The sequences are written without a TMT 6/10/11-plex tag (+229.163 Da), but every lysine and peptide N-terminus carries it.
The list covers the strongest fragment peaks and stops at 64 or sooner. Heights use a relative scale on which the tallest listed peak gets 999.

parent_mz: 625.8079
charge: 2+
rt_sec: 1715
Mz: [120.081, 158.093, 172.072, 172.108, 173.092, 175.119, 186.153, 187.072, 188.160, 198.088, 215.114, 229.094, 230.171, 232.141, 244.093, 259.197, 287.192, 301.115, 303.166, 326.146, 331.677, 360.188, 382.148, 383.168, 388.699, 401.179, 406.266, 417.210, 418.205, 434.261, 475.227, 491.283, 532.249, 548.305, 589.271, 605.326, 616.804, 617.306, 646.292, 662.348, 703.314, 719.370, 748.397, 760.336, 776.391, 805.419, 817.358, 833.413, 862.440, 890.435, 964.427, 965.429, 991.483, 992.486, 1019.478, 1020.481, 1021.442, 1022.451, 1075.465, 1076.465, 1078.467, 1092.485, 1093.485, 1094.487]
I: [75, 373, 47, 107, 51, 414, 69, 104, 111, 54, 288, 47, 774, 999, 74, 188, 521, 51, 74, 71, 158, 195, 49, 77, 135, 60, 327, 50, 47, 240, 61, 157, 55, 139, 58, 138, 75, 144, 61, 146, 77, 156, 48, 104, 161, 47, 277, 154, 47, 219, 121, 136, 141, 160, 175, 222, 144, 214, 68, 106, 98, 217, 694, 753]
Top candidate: GFGGGGGGGGEGR [very strong]
Formula: C48[13C]4H80N17[15N]O18
Calculated monoisotopic mass: 1249.6003 Da
Explained intensity: 68%
Cleavages seen: 12 of 12
Protein match: ATP-dependent RNA helicase p62 (Rm62, P19109)
Position in protein: 702-714
Assignments: imm. F 120.081, y(1)-NH3 158.093, int GGG 172.072, y(1) 175.119, int GE 187.072, y(2)-NH3 215.114, int GGGG 229.094, cleaved tag 230.171, y(2) 232.141, int GGE 244.093, a(1) 259.197, b(1) 287.192, int GGGE 301.115, y(4)-NH3 401.179, a(2) 406.266, y(4) 418.205, b(2) 434.261, y(5) 475.227, b(3) 491.283, y(6) 532.249, b(4) 548.305, y(7) 589.271, b(5) 605.326, prec-H2O 2+ 616.804, y(8) 646.292, b(6) 662.348, y(9) 703.314, b(7) 719.370, a(8) 748.397, y(10) 760.336, b(8) 776.391, a(9) 805.419, y(11) 817.358, b(9) 833.413, a(10) 862.440, b(10) 890.435, y(12) 964.427, y(12) M+1 965.429, a(11) 991.483, a(11) M+1 992.486, b(11) 1019.478, b(11) M+1 1020.481

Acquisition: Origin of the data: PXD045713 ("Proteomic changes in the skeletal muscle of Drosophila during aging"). Organism: Drosophila melanogaster. Digestion enzyme: trypsin. For these measurements the instrument was Orbitrap Fusion and fragmentation was done by HCD.